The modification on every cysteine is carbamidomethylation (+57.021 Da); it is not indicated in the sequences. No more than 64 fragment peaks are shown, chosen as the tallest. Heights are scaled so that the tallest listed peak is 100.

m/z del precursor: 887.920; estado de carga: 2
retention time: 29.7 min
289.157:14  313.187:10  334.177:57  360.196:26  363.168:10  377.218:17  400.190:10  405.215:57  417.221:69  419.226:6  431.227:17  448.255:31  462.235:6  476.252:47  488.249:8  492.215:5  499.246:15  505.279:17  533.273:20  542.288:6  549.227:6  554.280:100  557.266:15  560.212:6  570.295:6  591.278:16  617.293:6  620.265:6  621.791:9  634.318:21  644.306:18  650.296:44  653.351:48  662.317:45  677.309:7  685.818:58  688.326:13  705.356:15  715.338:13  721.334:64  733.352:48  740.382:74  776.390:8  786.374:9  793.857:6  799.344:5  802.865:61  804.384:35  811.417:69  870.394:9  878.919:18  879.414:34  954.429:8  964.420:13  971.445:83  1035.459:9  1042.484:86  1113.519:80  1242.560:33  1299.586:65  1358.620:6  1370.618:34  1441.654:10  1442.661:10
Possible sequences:
* GLYAAGEAACASVHGANR, probability 0.99
Modified residues: only the fixed ones
Formula: C73H115N25O25S
Calculated mass: 1773.8217 Da
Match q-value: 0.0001
Neutral mass: 1773.825 Da
Order not fixed by the main ion series: G1-L2, N17-R18
Peak labels: y_2 (289.157), b_3 (334.177), y_3 (360.196), int YAAG (363.168), a_4 (377.218), y_4-NH3 (400.190), b_4 (405.215), y_4 (417.221), int LYAA (419.226), a_5 (448.255), b_5 (476.252), a_6 (505.279), b_6 (533.273), y_5 (554.280), y_11++ (557.266), y_12++ (621.791), a_7 (634.318), b_7-H2O (644.306), y_13++ (650.296), y_6 (653.351), b_7 (662.317), y_14-NH3++ (677.309), y_14++ (685.818), a_8 (705.356), b_8-H2O (715.338), y_15++ (721.334), b_8 (733.352), y_7 (740.382), a_9 (776.390), b_9-H2O (786.374), y_16-H2O++ (793.857), y_16++ (802.865), b_9 (804.384), y_8 (811.417), precursor-H2O++ (878.919), precursor-NH3++ (879.414), y_9-NH3 (954.429), b_10 (964.420), y_9 (971.445), b_11 (1035.459), y_10 (1042.484), y_11 (1113.519), y_12 (1242.560), y_13 (1299.586), b_14 (1358.620), y_14 (1370.618), y_15 (1441.654), y_15 iso1 (1442.661)

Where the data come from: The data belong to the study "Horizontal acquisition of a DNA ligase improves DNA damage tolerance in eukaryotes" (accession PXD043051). Sample origin: Adineta vaga. Experimental condition: material: whole animal soluble protein extract. Digested with trypsin. Spectra from timsTOF Pro.